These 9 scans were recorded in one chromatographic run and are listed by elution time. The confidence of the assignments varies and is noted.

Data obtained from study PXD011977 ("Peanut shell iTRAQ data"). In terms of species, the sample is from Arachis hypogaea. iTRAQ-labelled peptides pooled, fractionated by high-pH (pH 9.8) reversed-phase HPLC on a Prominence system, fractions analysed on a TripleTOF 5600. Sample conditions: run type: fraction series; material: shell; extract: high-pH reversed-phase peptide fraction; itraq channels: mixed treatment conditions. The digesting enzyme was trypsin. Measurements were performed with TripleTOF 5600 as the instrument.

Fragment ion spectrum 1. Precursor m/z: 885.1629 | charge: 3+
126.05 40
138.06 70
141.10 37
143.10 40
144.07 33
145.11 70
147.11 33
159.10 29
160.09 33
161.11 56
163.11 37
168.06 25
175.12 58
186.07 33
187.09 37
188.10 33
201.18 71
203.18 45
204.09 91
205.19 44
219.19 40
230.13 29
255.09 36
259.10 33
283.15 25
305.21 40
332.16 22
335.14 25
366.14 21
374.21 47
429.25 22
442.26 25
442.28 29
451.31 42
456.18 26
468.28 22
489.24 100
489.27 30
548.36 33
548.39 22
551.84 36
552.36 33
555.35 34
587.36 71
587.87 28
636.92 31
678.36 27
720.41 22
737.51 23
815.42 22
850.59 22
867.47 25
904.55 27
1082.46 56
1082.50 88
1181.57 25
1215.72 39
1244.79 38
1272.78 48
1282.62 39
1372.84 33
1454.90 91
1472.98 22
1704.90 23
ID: (itraq8)-K(itraq8)IHDAVVTVPAYFN(deam)DAQR, probability 98%
Precursor error: +6.9 ppm | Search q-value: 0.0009
Matched peaks: y4 = 489.24, b8-H2O = 1454.90, y9 = 1082.50, b5++ = 587.36, y1 = 175.12, b6 = 1272.78, y3 = 374.21, intact tag = 305.21, y11 = 1282.62, a6 = 1244.79, b4++ = 551.84, y10 = 1181.57, b1 = 737.51, b2 = 850.59, int(PAY) = 332.16

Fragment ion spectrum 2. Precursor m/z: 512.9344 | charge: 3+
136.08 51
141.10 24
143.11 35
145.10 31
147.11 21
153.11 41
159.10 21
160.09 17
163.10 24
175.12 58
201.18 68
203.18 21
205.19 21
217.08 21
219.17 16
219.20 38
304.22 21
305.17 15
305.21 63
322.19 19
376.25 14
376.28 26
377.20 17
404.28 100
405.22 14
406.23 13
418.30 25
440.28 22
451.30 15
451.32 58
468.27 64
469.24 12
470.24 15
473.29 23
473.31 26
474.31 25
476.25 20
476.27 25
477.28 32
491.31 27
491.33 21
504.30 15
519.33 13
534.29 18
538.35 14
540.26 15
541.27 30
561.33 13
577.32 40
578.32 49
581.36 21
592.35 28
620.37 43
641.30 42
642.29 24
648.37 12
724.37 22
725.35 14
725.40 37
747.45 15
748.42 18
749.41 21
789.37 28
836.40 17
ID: (itraq8)-VSEQFTAM(ox)FR via the M+1 peak, probability 99%
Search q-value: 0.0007
Matched peaks: b1 = 404.28, intact tag = 305.21, y1 = 175.12, y5 = 641.30, b2 = 491.31, y2 = 322.19, b4 = 748.42, y4 = 540.26, y3-CH4SO = 405.22

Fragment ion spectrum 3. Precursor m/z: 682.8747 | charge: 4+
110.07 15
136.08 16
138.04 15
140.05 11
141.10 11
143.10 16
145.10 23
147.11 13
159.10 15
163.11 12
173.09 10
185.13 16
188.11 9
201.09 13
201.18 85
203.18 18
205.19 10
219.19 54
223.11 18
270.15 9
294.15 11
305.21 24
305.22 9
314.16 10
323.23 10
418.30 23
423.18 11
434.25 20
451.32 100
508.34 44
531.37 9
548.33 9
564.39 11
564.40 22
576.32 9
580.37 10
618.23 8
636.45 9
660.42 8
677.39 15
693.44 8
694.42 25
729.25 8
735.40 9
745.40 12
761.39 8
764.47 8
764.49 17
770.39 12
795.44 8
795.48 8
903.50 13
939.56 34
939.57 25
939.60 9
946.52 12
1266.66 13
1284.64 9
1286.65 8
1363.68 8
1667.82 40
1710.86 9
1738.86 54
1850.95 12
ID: (itraq8)-SK(itraq8)DPN(deam)DGSEQALLAELK(itraq8), probability 95%
Precursor error: -13.2 ppm | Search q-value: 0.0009
Matched peaks: y1 = 451.32, b11 = 1738.86, b10 = 1667.82, y10-H2O++ = 694.42, b3 = 939.57, y2 = 564.40, y4 = 764.49, b6 = 1266.66, b9++ = 770.39, b5++ = 576.32, a11 = 1710.86, b9-H2O++ = 761.39, y3 = 693.44

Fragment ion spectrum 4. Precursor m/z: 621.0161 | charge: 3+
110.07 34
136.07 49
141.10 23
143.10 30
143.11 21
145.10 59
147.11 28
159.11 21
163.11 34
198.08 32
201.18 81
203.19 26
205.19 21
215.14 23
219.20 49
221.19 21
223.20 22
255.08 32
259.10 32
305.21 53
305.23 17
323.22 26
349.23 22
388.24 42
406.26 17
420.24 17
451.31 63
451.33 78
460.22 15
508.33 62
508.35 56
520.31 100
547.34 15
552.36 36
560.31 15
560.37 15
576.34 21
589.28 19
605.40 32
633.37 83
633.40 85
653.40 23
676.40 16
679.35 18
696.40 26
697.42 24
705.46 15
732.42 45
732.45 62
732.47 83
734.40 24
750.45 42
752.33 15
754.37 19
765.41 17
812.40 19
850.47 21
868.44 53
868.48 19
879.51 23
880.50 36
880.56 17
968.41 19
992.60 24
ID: (itraq8)-TNLVFLGDGMGK(itraq8) via the M+1 peak, probability 99%
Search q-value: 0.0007
Matched peaks: b2 = 520.31, b3 = 633.40, b4 = 732.45, y2 = 508.35, y6 = 868.44, a3 = 605.40, y4 = 696.40, b6 = 992.60, b5 = 879.51, b1 = 406.26

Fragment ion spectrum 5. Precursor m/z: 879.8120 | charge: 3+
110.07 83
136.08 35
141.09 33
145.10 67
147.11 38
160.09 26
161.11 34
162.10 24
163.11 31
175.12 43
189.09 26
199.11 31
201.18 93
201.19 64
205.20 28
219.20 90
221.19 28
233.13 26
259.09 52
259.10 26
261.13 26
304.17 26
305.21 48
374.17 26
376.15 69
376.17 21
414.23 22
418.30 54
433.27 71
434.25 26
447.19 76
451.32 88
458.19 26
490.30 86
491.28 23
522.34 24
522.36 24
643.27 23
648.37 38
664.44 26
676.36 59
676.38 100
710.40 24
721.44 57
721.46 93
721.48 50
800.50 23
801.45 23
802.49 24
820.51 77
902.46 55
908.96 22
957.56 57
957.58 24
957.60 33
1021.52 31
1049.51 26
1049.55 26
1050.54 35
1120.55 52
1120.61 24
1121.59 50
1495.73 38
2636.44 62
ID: (itraq8)-QGWPEFAPYDAIHVGAAAK(itraq8) via the M+1 peak, probability 99%
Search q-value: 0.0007
Matched peaks: b3 = 676.38, y5 = 721.46, y1 = 451.32, b2 = 490.30, Imm-H = 110.07, y6 = 820.51, int(APYD) = 447.19, b1 = 433.27, int(PYD) = 376.15, precursor = 2636.44, b5 = 902.46, a3 = 648.37, b10 = 1495.73, Imm-Y = 136.08, b6 = 1049.55, b17-NH3++ = 1049.51, y4 = 664.44, y2 = 522.36, y7 = 957.58, y11++ = 710.40, b13++ = 908.96

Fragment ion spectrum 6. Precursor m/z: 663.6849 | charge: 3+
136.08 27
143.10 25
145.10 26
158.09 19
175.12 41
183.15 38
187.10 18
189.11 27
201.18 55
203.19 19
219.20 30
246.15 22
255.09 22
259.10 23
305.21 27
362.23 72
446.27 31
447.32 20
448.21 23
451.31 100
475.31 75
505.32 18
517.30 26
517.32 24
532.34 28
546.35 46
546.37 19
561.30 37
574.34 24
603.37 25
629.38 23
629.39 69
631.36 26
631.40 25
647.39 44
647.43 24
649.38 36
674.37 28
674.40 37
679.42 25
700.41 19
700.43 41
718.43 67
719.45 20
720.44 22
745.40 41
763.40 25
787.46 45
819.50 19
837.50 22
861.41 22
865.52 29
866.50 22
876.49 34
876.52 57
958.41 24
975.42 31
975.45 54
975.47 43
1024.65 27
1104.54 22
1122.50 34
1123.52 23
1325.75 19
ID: (itraq8)-GLATAFFN(deam)DNNASLAR via the M+2 peak, probability 50%; else (itraq8)-GLATAFFNDNN(deam)ASLAR via the M+2 peak, probability 25%; else (itraq8)-GLATAFFNDN(deam)NASLAR via the M+2 peak, probability 10%
Matched peaks for the first candidate: b2 = 475.31, b1 = 362.23, b4-H2O = 629.39, b5 = 718.43, y9 = 975.45, b3 = 546.35, b4 = 647.39, b5-H2O = 700.43, y7 = 745.40, y1 = 175.12, y10 = 1122.50, y4 = 446.27, b6 = 865.52, intact tag = 305.21, y5 = 517.30, y6 = 631.36, y9-NH3 = 958.41, a6 = 837.50, y2 = 246.15, a2 = 447.32, y1-NH3 = 158.09

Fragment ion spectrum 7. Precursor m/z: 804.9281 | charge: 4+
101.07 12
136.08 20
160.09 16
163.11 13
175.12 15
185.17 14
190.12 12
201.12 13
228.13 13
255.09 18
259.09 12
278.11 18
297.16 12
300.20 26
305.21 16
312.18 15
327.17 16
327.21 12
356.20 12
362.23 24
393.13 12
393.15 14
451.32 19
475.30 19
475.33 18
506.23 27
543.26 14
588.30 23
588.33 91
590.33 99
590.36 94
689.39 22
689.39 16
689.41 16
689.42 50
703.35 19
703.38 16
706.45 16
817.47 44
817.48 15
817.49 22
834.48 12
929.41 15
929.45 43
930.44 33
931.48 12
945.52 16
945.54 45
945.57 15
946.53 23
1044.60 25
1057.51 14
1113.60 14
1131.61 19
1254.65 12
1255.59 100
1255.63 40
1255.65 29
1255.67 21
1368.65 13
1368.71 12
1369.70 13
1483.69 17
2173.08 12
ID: (itraq8)-GIDVQQVSLVINYDLPTQPEN(deam)YLHR, probability 99%
Precursor error: +2.0 ppm | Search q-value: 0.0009
Matched peaks: y10 = 1255.59, b3 = 590.36, y4 = 588.33, b5 = 817.47, y7 = 929.45, y21-H2O++ = 1255.63, b7 = 1044.60, b1 = 362.23, Imm-Y = 136.08, y5 = 703.35, b8 = 1131.61, int(NY) = 278.11, y12 = 1483.69, intact tag = 305.21, b4 = 689.41, b6 = 945.52, int(PTQ) = 327.17, y2 = 312.18, y8 = 1057.51, Imm-Q = 101.07, y18 = 2173.08, y11 = 1368.71

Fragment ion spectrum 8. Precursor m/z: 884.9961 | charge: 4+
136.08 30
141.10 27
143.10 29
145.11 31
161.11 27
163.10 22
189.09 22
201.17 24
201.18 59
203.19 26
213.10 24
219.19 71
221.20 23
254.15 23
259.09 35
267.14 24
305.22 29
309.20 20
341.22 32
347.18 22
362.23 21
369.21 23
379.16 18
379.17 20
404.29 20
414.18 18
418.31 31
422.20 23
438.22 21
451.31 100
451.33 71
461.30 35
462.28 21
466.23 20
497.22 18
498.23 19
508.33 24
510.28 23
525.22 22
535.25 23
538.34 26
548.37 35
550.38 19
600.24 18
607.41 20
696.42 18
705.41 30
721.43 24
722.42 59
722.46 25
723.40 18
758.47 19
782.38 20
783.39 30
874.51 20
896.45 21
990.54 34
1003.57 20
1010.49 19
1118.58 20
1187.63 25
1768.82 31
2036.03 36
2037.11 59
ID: (itraq8)-GVM(ox)LGPDQPVILHMLDIPPAAESLN(deam)GVK(itraq8), probability 75%; else something else, probability 25%
Matched peaks: y1 = 451.31, y4 = 722.42, b16 = 2037.11, b2 = 461.30, b7 = 990.54, y4-NH3 = 705.41, b4 = 721.43, b1 = 362.23, int(PPAAE) = 466.23, y3 = 607.41, b8 = 1118.58, y2 = 550.38

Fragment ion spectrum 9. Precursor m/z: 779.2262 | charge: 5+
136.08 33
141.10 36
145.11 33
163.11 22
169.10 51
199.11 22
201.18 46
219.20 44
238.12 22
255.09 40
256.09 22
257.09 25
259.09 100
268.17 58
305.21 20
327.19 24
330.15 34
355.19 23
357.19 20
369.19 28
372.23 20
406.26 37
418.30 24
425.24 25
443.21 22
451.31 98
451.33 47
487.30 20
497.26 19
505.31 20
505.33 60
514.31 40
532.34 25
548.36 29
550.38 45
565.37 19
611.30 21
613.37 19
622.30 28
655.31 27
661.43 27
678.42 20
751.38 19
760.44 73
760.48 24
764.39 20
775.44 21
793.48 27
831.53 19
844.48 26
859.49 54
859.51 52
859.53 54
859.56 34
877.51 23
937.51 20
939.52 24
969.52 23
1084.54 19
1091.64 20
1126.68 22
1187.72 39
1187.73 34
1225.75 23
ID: (itraq8)-TVPSAVPAVVFLSGGQSEEEATLNLNAIN(deam)QVK(itraq8), probability 40%; else (itraq8)-TVPSAVPAVVFLSGGQSEEEATLNLNAINQ(deam)VK(itraq8), probability 20%; else (itraq8)-TVPSAVPAVVFLSGGQSEEEATLNLN(deam)AINQVK(itraq8), probability 15%; else something else, probability 25%
The doubt is over which residue is modified.
Matched peaks for the first candidate: y1 = 451.31, b5 = 760.44, b2 = 505.33, int(AVP) = 268.17, b6 = 859.51, y2 = 550.38, b1 = 406.26, y4 = 793.48, y3-NH3 = 661.43, int(VPSA) = 355.19, b10 = 1225.75, b9 = 1126.68, y7 = 1091.64